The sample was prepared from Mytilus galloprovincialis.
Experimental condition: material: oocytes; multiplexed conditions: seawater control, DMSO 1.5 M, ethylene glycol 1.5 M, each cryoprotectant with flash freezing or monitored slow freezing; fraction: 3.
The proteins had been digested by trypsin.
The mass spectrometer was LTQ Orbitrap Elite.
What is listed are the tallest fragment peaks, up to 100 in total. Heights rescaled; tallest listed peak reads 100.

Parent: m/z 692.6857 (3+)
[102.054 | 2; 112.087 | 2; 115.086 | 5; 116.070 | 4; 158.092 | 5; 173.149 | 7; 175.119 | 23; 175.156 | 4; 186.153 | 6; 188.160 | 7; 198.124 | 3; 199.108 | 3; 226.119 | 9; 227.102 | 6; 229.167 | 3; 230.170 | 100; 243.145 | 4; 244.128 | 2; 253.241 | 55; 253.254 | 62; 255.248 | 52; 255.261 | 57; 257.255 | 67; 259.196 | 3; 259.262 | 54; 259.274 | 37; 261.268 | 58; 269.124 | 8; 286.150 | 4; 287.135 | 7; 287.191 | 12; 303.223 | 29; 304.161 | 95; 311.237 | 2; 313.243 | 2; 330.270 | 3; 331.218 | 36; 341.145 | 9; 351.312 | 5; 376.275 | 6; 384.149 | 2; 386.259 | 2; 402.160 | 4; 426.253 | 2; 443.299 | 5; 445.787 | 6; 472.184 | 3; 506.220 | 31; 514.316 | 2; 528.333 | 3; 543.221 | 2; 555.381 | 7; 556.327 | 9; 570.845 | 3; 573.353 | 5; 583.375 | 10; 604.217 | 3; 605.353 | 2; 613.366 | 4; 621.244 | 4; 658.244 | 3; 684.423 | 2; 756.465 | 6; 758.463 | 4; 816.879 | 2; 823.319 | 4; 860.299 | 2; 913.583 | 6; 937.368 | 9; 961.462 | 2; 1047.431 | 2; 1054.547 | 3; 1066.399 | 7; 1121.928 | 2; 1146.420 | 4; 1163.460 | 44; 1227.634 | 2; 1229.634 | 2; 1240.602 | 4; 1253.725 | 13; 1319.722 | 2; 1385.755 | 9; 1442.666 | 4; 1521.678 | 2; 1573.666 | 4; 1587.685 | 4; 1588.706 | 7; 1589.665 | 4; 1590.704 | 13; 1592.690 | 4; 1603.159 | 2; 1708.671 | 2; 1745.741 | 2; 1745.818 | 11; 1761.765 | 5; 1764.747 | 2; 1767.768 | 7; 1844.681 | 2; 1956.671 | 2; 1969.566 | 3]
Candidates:
1. (+229.16)-TPQK(+229.16)PENMADSDER [99%]
Modifications: a TMT 6/10/11-plex tag on the N-terminus and a TMT 6/10/11-plex tag on K4
Calculated mass: 2075.0359 Da
Measured neutral mass: 2075.035 Da
Order not fixed by the main ion series: P2-Q3, M8-A9, S11-D12
Peak annotations:
Imm-E: 102.054
Imm-R-NH3: 112.087
y1-NH3+: 158.092
y1+: 175.119
intact tag: 230.170
y2-H2O+: 286.150
y2-NH3+: 287.135
a1+: 303.223
y2+: 304.161
b1+: 331.218
int(PEN): 341.145
y3-NH3+: 402.160
int(PENM): 472.184
y4+: 506.220
a3+: 528.333
int(PENMA): 543.221
b3+: 556.327
int(PQK(+229.16)): 583.375
y5-NH3+: 604.217
y5+: 621.244
int(PENMAD): 658.244
y7+: 823.319
b4+: 913.583
y8+: 937.368
y9+: 1066.399
y10-NH3+: 1146.420
y10+: 1163.460
b7+: 1253.725
y13+: 1745.818